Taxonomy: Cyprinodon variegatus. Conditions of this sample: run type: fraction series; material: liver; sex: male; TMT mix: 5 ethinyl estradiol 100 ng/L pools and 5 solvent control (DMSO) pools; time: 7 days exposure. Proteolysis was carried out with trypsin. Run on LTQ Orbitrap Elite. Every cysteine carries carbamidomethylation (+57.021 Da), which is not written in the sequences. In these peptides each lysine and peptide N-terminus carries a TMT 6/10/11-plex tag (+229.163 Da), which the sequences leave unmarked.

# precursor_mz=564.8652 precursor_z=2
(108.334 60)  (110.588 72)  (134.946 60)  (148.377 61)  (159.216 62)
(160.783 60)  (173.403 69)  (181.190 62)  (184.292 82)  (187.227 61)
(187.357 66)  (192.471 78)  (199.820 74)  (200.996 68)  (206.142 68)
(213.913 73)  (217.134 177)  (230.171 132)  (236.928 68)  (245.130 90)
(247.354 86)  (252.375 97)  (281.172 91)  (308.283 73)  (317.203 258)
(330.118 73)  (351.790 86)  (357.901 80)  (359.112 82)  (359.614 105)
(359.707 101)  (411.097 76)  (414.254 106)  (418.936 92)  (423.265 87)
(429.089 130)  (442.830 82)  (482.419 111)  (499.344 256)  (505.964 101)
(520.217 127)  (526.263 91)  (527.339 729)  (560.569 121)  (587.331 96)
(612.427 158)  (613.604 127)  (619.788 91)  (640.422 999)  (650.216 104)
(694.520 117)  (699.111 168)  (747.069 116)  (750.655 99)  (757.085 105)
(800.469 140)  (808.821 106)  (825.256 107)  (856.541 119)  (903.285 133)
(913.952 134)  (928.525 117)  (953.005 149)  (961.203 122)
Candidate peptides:
1) SPILPFIL (0.75)
2) something unlisted (0.25)
Measured neutral mass: 1127.716 Da
Assignments: b1 = 317.203; b2 = 414.254; b3 = 527.339; b4 = 640.422; a3 = 499.344; a4 = 612.427; intact tag = 230.171